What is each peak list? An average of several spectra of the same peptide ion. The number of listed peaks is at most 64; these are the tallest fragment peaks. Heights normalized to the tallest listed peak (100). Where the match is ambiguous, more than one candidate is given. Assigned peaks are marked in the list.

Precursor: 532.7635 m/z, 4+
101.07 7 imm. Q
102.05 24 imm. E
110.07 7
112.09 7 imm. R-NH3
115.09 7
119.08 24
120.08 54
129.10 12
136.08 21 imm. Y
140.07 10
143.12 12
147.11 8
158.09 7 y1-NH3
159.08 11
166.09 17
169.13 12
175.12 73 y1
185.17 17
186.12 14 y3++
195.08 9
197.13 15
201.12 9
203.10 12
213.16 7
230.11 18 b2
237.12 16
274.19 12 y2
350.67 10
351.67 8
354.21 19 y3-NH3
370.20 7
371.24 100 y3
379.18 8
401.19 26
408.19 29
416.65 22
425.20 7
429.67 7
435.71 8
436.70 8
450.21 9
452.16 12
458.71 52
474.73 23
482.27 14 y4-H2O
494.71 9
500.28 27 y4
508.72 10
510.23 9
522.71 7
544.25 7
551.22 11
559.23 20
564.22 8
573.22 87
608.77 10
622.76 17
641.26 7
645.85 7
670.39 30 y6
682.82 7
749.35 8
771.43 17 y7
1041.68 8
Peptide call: TQTYNADAIEVLTGLEPVR plus a potassium ion in place of a proton (+37.956 Da), site not determined
Certainty: 0.90
From protein: DNA topoisomerase 4 subunit B (parE, P20083)
Location: 2-20
Taxon: Escherichia coli

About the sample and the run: Sample from Escherichia coli. Peptides were fragmented with HCD.